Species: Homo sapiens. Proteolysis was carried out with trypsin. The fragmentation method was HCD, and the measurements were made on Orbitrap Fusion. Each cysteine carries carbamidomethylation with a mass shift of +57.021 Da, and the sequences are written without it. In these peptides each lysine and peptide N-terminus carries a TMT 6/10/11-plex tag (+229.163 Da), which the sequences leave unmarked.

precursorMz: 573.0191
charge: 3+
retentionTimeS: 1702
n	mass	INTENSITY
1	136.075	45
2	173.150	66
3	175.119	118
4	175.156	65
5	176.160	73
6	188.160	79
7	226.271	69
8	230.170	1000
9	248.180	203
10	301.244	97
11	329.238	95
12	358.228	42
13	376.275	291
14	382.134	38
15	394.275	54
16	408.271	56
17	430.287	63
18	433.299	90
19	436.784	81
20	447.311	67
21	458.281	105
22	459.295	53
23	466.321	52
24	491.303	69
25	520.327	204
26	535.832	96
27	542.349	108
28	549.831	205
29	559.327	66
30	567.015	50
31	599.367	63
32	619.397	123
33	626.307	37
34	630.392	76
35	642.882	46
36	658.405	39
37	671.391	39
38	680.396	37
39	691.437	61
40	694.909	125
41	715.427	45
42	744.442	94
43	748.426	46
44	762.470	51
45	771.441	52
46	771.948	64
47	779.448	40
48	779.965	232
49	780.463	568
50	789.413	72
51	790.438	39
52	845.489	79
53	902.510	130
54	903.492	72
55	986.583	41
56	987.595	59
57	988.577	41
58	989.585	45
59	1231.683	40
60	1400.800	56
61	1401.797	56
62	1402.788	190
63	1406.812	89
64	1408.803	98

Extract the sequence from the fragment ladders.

The precursor m/z of 573.0191 at charge 3+ translates to a neutral mass of 1716.035 Da.

y ions, from the C-terminus, starting at water plus a proton (19.018):
y1 376.275: +357.257 = K(+229.16)
y2 433.299: +57.024 = G
y3 520.327: +87.028 = S
y4 619.397: +99.070 = V
y6 845.489: +226.092 = maybe E + P; order not shown
y7 902.510: +57.021 = G
MH+ minus the last y ion: 814.53 = a stretch of undetermined residues

Reading the b ions from the N-terminus, with a proton (1.007) as the start:
b1 329.238: +328.231 = V with the terminal +229.16
b2 458.281: +129.043 = E

The complement of y 902.510 lies 357.26 from b 458.281: K(+229.16)

Result: VEKG{226.092}VSGK, incomplete where a mass is shown.

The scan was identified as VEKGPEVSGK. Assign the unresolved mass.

226.092 = PE (calculated 226.095)
Calculated mass 1716.039 Da; observed 1716.035 Da.

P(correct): 0.99
Assigned peaks: 230.170 = tag ion | 301.244 = a1 | 329.238 = b1 | 376.275 = y1 | 408.271 = b3++ | 430.287 = a2 | 433.299 = y2 | 436.784 = b4++ | 458.281 = b2 | 520.327 = y3 | 549.831 = b6++ | 567.015 = p-H2O+++ | 599.367 = b7++ | 619.397 = y4 | 630.392 = y8++ | 642.882 = b8++ | 671.391 = b9++ | 694.909 = y9++ | 845.489 = y6 | 902.510 = y7